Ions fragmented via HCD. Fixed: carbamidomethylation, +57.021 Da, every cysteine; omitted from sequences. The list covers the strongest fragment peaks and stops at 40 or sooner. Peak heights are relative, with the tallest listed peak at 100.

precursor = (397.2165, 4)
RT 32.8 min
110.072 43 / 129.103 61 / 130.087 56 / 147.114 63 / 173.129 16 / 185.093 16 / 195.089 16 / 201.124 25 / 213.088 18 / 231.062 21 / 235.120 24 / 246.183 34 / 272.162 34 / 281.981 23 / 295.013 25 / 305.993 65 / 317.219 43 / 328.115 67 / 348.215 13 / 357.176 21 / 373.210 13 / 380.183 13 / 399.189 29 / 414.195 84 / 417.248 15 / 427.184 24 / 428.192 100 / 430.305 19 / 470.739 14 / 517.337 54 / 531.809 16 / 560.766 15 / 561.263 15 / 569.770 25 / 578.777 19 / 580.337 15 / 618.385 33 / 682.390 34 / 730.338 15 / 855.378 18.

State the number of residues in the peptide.
Residues: 15.

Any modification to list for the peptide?
None.

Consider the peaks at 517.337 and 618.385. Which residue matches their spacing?
For a gap of 101.048, the match is threonine (T), with residue mass 101.048.

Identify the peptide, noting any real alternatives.
PDDVPHGHITSLAVK (very high)

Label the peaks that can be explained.
110.072: immonium H
129.103: y1-H2O
130.087: y1-NH3
147.114: y1
173.129: internal-SL-CO
185.093: a2
195.089: internal-HG
201.124: internal-SL
213.088: b2
231.062: internal-DD
235.120: internal-PH
246.183: y2
272.162: internal-SLA
317.219: y3
328.115: b3
357.176: b10³⁺
373.210: internal-TSLA
399.189: a4
427.184: b4
428.192: b8²⁺
430.305: y4
517.337: y5
531.809: y10²⁺
569.770: b11-H2O²⁺
578.777: b11²⁺
580.337: y11²⁺
618.385: y6
855.378: b8

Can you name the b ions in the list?
b2, b3, b4, b8, b10 and b11.